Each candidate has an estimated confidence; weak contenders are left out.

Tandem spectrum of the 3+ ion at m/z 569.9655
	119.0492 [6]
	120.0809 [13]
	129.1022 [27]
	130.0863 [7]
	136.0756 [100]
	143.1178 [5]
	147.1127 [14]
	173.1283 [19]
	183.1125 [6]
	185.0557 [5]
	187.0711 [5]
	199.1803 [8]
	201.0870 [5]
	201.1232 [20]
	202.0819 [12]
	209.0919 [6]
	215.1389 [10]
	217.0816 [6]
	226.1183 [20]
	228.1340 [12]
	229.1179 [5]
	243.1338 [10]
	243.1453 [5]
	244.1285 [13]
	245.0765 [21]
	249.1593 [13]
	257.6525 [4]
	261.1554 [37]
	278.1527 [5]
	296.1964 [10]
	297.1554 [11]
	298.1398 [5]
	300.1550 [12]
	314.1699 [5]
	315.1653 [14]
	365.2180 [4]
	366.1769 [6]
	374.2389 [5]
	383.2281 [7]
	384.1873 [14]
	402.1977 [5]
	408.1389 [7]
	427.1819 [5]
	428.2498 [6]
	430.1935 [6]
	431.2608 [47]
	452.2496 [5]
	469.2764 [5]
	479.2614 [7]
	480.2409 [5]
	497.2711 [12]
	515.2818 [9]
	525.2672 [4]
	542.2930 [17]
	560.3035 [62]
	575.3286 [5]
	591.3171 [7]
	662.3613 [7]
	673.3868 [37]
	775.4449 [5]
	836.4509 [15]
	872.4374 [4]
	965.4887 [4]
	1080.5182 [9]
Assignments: 129.1022 y1-H2O, 130.0863 y1-NH3, 136.0756 Imm-Y, 147.1127 y1, 173.1283 a2, 183.1125 b2-H2O, 187.0711 int(EG), 201.1232 b2, 202.0819 int(NS), 215.1389 int(IE-CO), 217.0816 int(DE-CO), 228.1340 int(LN), 229.1179 int(ID), 243.1338 int(IE), 243.1453 y2-H2O, 244.1285 y2-NH3, 245.0765 int(DE), 261.1554 y2, 296.1964 b3-H2O, 297.1554 int(SLN-H2O), 300.1550 int(IEG), 315.1653 int(SLN), 374.2389 y3, 402.1977 int(SLNS), 408.1389 int(DEY), 428.2498 b4, 430.1935 int(NSID), 431.2608 y4, 497.2711 b5-H2O, 515.2818 b5, 542.2930 y5-H2O, 560.3035 y5, 673.3868 y6, 836.4509 y7, 872.4374 b8, 965.4887 y8, 1080.5182 y9
Best match: ISLNSIDEYIEGLNK, probability 0.98
Modifications: none
Elemental formula: C75H122N18O27
Theoretical neutral mass: 1706.8727 Da
Matched intensity: 77%
Backbone bonds with an ion: 12 of 14
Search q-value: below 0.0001
Protein: Glutamate--cysteine ligase (gshA, B6EGB3)
Position in protein: 249-263
Taxon: Aliivibrio salmonicida
Precursor neutral mass: 1706.875 Da
Stretches of unproven order: I1-S2, L3-N4

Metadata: Sample organism: Aliivibrio salmonicida LFI1238. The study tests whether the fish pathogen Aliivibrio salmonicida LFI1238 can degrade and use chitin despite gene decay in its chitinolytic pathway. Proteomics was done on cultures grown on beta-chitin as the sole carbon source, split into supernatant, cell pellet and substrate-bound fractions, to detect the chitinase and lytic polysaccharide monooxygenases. The sample: strain: LFI1238; medium: minimal medium with 1% beta-chitin as sole carbon source; time: mid-exponential phase. The peptides come from proteins digested with trypsin. Instrument and fragmentation method: Q Exactive, HCD.